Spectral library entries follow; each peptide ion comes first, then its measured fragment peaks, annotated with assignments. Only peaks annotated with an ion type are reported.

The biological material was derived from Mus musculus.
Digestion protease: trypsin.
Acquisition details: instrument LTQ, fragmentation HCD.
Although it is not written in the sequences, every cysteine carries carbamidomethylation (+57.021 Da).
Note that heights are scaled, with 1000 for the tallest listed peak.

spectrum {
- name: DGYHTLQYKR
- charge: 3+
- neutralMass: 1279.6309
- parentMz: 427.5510
(136.076,1000) imm. Y
(145.061,124) a2
(173.056,53) b2
(175.119,402) y1
(187.144,138) int(TL-CO)
(197.129,38) int(TL-H2O)
(211.119,35) int(HT-CO)
(215.139,58) int(TL)
(233.642,36) y3 2+
(239.114,123) int(HT)
(301.128,143) int(YH)
(303.214,191) y2
(315.847,84) y7 3+
(354.214,38) y5 2+
(358.151,42) int(GYH)
(389.209,63) y9 3+
(404.737,157) y6 2+
(421.547,37) precursor-H2O 3+
(445.183,54) a4
(459.199,46) int(GYHT)
(464.262,372) y7-H2O 2+
(466.277,508) y3
(473.179,39) b4
(473.267,315) y7 2+
(556.214,57) b5-H2O
(574.225,118) b5
(576.326,39) y4-H2O
(577.307,170) y4-NH3
(594.336,324) y4
(669.298,89) b6-H2O
(707.419,300) y5
(790.462,44) y6-H2O
(791.445,38) y6-NH3
(808.469,299) y6
}
Certainty: 0.99

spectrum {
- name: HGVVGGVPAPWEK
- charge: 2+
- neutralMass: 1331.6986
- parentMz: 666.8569
(130.086,86) y1-NH3
(147.113,132) y1
(167.092,88) a2
(169.097,45) int(PA)
(195.087,850) b2
(256.144,116) int(PW-CO)
(258.144,184) y2-H2O
(266.161,71) a3
(276.145,334) b3-H2O
(276.155,79) y2
(284.139,229) int(PW)
(294.155,605) b3
(313.186,30) int(GVVG)
(352.197,71) b8 2+
(365.229,86) a4
(387.715,40) b9 2+
(393.224,263) b4
(413.181,278) int(PWE)
(422.251,23) a5
(436.241,29) b10 2+
(450.245,86) b5
(452.229,40) int(PAPW)
(462.234,109) y3
(489.255,42) b6-H2O
(507.266,156) b6
(541.276,74) y4-H2O
(559.287,1000) y4
(578.340,215) a7
(581.271,88) int(PAPWE)
(588.325,53) b7-H2O
(606.335,564) b7
(630.324,72) y5
(657.851,95) precursor-H2O 2+
(703.388,36) b8
(709.366,42) y6-H2O
(727.376,951) y6
(746.430,107) a9
(756.414,51) b9-H2O
(774.424,519) b9
(826.444,32) y7
(883.466,85) y8
(940.487,398) y9
(1029.560,28) a11
(1039.556,368) y10
(1057.553,94) b11
(1138.624,157) y11
(1186.599,65) b12
(1195.645,286) y12
}
Certainty: 0.99

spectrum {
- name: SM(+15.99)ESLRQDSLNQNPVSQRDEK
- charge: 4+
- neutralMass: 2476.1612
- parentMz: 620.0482
(130.086,73) y1-NH3
(147.113,88) y1
(171.076,426) b2-CH4SO
(235.074,364) b2
(243.108,193) int(NQ)
(258.144,333) y2-H2O
(276.155,309) y2
(300.118,99) b3-CH4SO
(364.117,76) b3
(479.751,505) y8 2+
(516.723,79) b9-H2O 2+
(525.729,106) b9 2+
(536.772,113) y9 2+
(592.289,98) y10-NH3 2+
(604.047,68) precursor-CH4SO 4+
(604.298,169) precursor-CH4SO 4+ iso1
(604.548,75) precursor-CH4SO 4+ iso2
(639.290,70) b11 2+
(657.822,127) y11 2+
(675.342,82) y5
(683.346,216) int(PVSQRD)
(703.321,80) b12 2+
(705.357,127) y18 3+
(744.363,70) y6-H2O
(748.371,328) y19 3+
(757.881,81) y13 2+
(762.373,829) y6
(797.388,67) y20 3+
(861.442,186) y7
(940.485,90) y8-H2O
(941.475,71) y8-NH3
(958.494,1000) y8
(1050.452,115) b9
(1072.537,169) y9
(1163.535,85) b10
}
Certainty: 0.99